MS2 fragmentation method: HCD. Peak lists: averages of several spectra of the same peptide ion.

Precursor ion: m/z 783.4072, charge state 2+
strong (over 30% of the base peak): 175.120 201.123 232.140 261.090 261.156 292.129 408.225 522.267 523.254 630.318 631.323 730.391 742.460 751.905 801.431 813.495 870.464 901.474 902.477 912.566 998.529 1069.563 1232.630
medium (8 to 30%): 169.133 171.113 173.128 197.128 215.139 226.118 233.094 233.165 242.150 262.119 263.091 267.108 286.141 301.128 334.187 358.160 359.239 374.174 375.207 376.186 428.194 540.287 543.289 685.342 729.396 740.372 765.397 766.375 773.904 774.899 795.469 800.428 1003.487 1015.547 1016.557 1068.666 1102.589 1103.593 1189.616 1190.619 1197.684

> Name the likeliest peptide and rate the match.
PVHYAGAPADIDAIR
Match confidence: very high, 99%

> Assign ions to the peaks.
175.12 y1, 359.24 y3, 870.46 y8, 998.53 y10, 1069.56 y11, 1232.63 y12, 685.34 y13++, 197.13 b2, 334.19 b3, 169.13 a2, 774.90 prec-NH3++

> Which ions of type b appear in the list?
b2 and b3.

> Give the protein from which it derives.
UDP-4-amino-4-deoxy-L-arabinose--oxoglutarate aminotransferase (arnB, P77690), residues 133 to 147.

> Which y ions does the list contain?
y1, y3, y8, y10, y11, y12 and y13.